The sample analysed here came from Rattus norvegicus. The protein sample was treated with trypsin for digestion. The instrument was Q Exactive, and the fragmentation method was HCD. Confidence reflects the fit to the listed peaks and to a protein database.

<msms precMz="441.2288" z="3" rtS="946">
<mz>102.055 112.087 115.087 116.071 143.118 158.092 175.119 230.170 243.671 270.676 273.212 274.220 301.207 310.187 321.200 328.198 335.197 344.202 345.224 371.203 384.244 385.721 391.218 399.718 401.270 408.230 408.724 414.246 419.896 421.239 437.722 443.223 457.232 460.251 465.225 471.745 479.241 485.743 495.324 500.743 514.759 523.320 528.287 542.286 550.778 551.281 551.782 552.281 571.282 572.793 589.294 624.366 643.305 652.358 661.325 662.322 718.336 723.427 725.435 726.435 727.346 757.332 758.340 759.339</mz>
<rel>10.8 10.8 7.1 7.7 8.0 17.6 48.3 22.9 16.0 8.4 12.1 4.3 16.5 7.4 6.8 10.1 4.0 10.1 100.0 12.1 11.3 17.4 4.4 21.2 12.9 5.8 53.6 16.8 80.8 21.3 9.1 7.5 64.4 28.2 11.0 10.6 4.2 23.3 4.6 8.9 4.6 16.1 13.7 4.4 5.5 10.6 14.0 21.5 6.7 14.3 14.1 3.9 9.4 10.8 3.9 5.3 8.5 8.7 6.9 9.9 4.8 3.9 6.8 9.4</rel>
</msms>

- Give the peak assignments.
  y1 175.12, y3 345.22, y4 460.25, y5 589.29, y6 718.34, y7++ 437.72, b1 301.21, y1-NH3 158.09, y3-NH3 328.20, y4-NH3 443.22, y5-H2O 571.28, b2-CH4SO 384.24, a1 273.21, precursor-CH4SO+++ 419.90, E immonium 102.06, R-NH3 immonium 112.09, tag ion 230.17

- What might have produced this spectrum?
  (+229.16)-AM(+15.99)REEN(+0.98)GLR [99%]

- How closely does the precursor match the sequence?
  Expected m/z 441.2292; deviation -1.0 ppm.

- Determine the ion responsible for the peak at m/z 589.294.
  m/z 589.294 = y5; the last 5 residues (ENGLR), charge 1+.

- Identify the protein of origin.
  Glutamine synthetase (Glul, P09606), residues 260 to 268.